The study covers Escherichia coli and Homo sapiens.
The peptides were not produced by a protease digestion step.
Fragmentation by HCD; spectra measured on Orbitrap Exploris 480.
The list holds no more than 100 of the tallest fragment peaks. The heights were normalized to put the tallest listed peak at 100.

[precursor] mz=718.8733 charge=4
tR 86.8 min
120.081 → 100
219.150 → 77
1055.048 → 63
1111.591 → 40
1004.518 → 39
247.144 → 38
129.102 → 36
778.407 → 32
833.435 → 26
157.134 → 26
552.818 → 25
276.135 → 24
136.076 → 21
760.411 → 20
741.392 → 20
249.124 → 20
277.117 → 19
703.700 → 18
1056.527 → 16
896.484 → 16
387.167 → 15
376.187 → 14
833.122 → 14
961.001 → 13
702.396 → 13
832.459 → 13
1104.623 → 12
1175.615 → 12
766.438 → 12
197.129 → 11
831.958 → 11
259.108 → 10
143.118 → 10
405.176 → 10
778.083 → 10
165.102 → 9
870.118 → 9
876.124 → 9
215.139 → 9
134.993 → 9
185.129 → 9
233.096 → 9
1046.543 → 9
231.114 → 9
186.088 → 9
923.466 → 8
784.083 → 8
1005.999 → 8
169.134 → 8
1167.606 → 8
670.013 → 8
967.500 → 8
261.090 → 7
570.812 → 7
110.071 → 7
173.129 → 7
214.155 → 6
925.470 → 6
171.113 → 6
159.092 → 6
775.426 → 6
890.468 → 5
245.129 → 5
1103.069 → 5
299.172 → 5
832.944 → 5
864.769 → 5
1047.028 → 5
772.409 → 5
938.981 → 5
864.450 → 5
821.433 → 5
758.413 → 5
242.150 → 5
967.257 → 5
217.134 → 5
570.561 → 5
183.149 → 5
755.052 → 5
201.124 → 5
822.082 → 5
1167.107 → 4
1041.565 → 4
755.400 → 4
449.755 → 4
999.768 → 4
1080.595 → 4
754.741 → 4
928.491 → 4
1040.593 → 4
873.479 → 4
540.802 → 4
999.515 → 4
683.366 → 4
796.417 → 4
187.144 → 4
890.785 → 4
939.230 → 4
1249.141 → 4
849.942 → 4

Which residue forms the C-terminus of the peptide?
It is leucine or isoleucine (L/I).

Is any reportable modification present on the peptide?
None to report.

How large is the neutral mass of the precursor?
Applying (m/z − 1.00728) × 4 yields 2871.464 Da.

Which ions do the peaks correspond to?
- y9, 1104.623
- y9^2+, 552.818
- y12^2+ +AID, 702.396
- y13^2+ +K, 766.438
- y14^2+ +M, 831.958
- y15^2+ +E, 896.484
- y16^2+ +E, 961.001
- y17^2+ +S, 1004.518
- y17^3+, 670.013
- y18^2+ +T, 1055.048
- y18^3+, 703.700
- y19^2+ +L, 1111.591
- y19^3+, 741.392
- y20^2+ +Q, 1175.615
- y20^3+, 784.083
- y21^2+ +F, 1249.141
- y22^3+ +E, 876.124
- b2 +VF, 247.144
- b3 +E, 376.187
- y18-17^2+, 1046.543
- y19-17^2+, 1103.069
- y20-17^2+, 1167.107
- a2, 219.150
- int GL-28, 143.118
- int AI-28, 157.134
- int GL, 171.113
- int AI, 185.129
- int LT-28, 187.144
- int LT-18, 197.129
- int QL-28, 214.155
- int LT, 215.139
- int EM-28, 233.096
- int QL, 242.150
- int FE-28, 249.124
- int FE-18, 259.108
- int EM, 261.090
- int FQ, 276.135
- int FE, 277.117
- int EFQ-18, 387.167
- int EFQ, 405.176
- immonium F, 120.081
- immonium Y, 136.076
- y14^2+ iso1, 832.459
- y20-17^2+ iso1, 1167.606

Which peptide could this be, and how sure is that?
VFEFQLTSEEMKAIDGLNRNVRYL
Estimated confidence: 99%
Lower-ranked matches: nothing close

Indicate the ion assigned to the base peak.
Peak at m/z 120.081, assigned immonium F: the immonium ion of phenylalanine.